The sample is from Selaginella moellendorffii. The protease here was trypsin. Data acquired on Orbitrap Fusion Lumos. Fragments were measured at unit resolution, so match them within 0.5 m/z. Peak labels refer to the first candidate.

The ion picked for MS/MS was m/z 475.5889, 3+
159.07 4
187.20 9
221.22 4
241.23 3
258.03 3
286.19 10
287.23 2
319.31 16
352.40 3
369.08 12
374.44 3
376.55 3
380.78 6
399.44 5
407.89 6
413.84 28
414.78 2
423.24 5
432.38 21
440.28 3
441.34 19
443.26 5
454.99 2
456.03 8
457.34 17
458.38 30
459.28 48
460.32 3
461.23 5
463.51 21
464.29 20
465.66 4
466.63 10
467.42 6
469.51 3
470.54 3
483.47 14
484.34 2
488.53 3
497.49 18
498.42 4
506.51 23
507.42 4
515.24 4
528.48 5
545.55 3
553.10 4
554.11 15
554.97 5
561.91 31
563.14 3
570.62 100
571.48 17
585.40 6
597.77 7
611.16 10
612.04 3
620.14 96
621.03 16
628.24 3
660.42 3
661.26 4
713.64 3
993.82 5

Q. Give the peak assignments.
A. 319.31 [y3+] | 432.38 [y4+] | 660.42 [y6+] | 399.44 [y7++] | 456.03 [y8++] | 506.51 [y9++] | 570.62 [y10++] | 620.14 [y11++] | 413.84 [y11+++] | 187.20 [b2+] | 286.19 [b3+] | 554.11 [b10++] | 611.16 [y11-H2O++] | 497.49 [b9++ or y9-H2O++]

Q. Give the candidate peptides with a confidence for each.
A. DAVQTLHDLLSGR, probability 99%

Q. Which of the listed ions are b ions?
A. b2, b3 and b10.

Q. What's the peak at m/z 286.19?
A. mz=286.19; ion=b3+; description=the first 3 residues (DAV), charge 1+

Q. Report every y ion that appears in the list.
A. y3, y4, y6, y7, y8, y9, y10 and y11.

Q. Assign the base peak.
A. The peak at m/z 570.62 is the ion y10++, which here means the last 10 residues (QTLHDLLSGR), charge 2+.